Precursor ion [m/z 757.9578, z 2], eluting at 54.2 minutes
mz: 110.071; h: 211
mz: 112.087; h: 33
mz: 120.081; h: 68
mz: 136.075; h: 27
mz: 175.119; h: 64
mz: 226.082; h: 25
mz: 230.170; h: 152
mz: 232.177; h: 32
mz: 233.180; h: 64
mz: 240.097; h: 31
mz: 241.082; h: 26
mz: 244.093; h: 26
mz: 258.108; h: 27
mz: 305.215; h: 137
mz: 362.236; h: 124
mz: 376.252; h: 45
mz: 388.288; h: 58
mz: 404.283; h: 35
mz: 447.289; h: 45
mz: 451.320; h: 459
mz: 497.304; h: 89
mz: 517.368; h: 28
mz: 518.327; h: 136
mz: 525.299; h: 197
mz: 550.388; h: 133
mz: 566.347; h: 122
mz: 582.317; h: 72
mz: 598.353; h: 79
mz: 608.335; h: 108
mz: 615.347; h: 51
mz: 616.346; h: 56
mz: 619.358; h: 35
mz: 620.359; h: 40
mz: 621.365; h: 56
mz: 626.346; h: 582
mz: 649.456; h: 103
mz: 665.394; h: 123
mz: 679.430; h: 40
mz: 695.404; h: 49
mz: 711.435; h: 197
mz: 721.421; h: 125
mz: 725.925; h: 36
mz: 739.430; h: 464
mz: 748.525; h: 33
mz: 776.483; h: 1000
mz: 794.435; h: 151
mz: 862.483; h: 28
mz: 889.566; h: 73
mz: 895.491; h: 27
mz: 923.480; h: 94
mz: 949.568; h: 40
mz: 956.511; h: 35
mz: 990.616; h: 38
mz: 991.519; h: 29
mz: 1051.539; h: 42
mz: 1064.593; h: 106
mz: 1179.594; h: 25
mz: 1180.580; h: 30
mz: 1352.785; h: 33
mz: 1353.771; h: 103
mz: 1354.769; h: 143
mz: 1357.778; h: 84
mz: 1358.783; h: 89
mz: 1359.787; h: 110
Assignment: (tmtpro)-GYTIPLDK(tmtpro)
Reliability: confident, 99%
Other possibilities: none
Monoisotopic mass: 1513.9001 Da
Precursor error: +0.6 ppm
Share of listed intensity explained: 58%
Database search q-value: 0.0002
Protein: SNW domain-containing protein 1 (SNW1, Q13573)
Location: 259-266
Observed mass: 1513.901 Da
Labelled peaks:
y4+ 776.48
b3+ 626.35
b4+ 739.43
y1+ 451.32
b2+ 525.30
a4+ 711.44
whole tag 305.22
b4-H2O+ 721.42
b1+ 362.24
y2+ 566.35
b3-H2O+ 608.34
b7+ 1064.59
a2+ 497.30
a3+ 598.35
y5+ 889.57
b6+ 949.57
y3+ 679.43
y6+ 990.62
imm. Y 136.08

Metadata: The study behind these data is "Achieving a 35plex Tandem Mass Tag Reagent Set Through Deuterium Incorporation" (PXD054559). The sample analysed here came from Homo sapiens. Peptides were generated by digestion with trypsin. Fragmented using HCD.